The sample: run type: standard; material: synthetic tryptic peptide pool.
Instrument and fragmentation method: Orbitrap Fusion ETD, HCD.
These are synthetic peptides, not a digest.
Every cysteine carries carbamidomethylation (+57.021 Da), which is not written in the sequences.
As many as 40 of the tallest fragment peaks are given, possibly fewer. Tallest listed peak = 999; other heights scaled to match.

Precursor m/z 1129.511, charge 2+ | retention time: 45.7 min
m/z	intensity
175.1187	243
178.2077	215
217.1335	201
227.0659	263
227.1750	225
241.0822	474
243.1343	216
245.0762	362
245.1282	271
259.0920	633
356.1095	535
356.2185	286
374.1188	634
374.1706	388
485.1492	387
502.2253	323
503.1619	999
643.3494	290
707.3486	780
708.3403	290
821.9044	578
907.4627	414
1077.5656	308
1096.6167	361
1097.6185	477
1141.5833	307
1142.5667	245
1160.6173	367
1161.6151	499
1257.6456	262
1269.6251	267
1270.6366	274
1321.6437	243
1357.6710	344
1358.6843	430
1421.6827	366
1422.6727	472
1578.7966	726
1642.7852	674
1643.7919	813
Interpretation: EDEEIPFEQSFSIGM[+15.9949]SQIR
Confidence: probable, 90%
Calculated mass: 2257.0209 Da
Bonds covered: 8 of 18
Fragment assignments:
175.1187,y1 +R
707.3486,y6
907.4627,y8 +SI
1269.6251,y11 +QSF
1642.7852,y14 +PFE
821.9044,y14(2+)
245.0762,b2 +ED
374.1188,b3 +E
503.1619,b4 +E
643.3494,y6-CH4SO
1077.5656,y10-CH4SO
1578.7966,y14-CH4SO
227.0659,b2-H2O
356.1095,b3-H2O
485.1492,b4-H2O
374.1706,internal PFE
502.2253,internal PFEQ
708.3403,y6 13C
1270.6366,y11 13C
1643.7919,y14 13C